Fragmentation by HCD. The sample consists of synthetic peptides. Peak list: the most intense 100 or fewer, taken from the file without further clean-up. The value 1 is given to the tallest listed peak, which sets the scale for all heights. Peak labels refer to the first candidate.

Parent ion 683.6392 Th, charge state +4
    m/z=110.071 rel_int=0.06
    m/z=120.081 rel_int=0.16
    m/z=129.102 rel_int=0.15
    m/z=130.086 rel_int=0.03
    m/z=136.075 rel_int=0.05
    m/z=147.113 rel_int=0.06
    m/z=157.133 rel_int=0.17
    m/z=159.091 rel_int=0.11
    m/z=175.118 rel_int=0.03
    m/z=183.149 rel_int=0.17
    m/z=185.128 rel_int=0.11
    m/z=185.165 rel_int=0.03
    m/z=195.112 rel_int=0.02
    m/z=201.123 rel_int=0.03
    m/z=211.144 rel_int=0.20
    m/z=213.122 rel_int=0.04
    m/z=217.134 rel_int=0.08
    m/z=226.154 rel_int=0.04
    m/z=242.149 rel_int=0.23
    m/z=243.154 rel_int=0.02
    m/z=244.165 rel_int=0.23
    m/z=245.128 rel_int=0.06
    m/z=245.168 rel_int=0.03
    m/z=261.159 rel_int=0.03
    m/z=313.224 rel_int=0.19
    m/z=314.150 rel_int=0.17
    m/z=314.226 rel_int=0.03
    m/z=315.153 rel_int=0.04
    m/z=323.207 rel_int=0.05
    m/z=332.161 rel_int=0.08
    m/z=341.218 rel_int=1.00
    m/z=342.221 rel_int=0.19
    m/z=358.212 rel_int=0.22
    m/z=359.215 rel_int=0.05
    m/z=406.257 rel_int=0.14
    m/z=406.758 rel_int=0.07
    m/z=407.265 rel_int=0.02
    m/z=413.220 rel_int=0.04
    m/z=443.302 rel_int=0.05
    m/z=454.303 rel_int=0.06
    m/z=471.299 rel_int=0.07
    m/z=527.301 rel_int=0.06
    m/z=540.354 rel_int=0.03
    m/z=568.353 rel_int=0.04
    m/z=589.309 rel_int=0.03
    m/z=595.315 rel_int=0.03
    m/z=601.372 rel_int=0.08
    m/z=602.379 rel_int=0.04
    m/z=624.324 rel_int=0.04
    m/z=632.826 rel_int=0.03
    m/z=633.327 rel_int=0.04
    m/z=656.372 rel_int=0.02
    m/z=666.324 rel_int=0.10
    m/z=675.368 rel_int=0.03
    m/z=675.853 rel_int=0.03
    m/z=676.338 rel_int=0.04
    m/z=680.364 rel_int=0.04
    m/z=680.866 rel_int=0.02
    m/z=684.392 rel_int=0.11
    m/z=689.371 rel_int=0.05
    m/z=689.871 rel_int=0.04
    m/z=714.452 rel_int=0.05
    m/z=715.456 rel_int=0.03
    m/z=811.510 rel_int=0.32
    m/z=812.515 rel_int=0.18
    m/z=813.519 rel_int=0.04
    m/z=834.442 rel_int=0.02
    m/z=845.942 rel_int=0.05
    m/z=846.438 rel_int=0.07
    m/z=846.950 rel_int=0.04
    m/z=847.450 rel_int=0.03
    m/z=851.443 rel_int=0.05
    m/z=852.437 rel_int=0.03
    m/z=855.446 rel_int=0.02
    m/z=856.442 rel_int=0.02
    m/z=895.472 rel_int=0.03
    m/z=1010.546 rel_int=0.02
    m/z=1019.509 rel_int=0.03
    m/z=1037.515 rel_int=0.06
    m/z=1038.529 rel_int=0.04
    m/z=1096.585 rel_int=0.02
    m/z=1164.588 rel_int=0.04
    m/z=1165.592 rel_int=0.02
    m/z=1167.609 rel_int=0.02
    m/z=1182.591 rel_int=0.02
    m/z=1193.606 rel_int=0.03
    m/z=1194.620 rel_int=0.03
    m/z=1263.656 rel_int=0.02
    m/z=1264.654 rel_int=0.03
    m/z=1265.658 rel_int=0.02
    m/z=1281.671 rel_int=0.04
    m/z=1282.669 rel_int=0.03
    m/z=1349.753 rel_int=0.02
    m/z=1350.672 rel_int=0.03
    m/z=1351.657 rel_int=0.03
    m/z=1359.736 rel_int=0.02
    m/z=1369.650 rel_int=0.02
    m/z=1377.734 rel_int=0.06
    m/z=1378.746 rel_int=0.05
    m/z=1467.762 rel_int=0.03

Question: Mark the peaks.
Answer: 147.113 y1, 244.165 y2, 454.303 y4, 601.372 y5, 714.452 y6, 811.510 y7, 406.257 y7^2, 185.128 b2, 242.149 b3, 341.218 b4, 527.301 b5, 589.309 b12^2, 1264.654 b13, 632.826 b13^2, 1377.734 b14, 689.371 b14^2, 129.102 y1-H2O, 130.086 y1-NH3, 226.154 y2-H2O, 323.207 b4-H2O, 680.364 b14-H2O^2, 845.942 b17-H2O^2, 846.438 b17-NH3^2, 895.472 b18-H2O^2, 157.133 a2, 313.224 a4, 183.149 int(LP-CO), 195.112 int(PP), 201.123 int(SL), 211.144 int(LP), 217.134 int(PF-CO), 245.128 int(PF), 261.159 int(LF), 314.150 int(PFS-H2O), 332.161 int(PFS), 358.212 int(LPF), 471.299 int(LPLF), 568.353 int(PLFLP), 110.071 H immonium, 120.081 F immonium, 159.091 W immonium, 243.154 b3 13C, 245.168 y2 13C, 314.226 a4 13C, 315.153 int(PFS-H2O) 13C, 342.221 b4 13C, 359.215 int(LPF) 13C, 406.758 y7^2 13C, 602.379 y5 13C, 633.327 b13^2 13C, 680.866 b14-H2O^2 13C, 689.871 b14^2 13C, 715.456 y6 13C, 812.515 y7 13C, 813.519 y7 13C2, 1265.658 b13 13C, 1378.746 b14 13C

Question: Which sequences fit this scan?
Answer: ALGVWGGAAKEHSLPFSVLPLFLPPK
Posterior probability: 99%
Competing matches: nothing close

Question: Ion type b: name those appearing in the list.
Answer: b2, b3, b4, b5, b12, b13 and b14.

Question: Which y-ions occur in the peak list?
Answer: y1, y2, y4, y5, y6 and y7.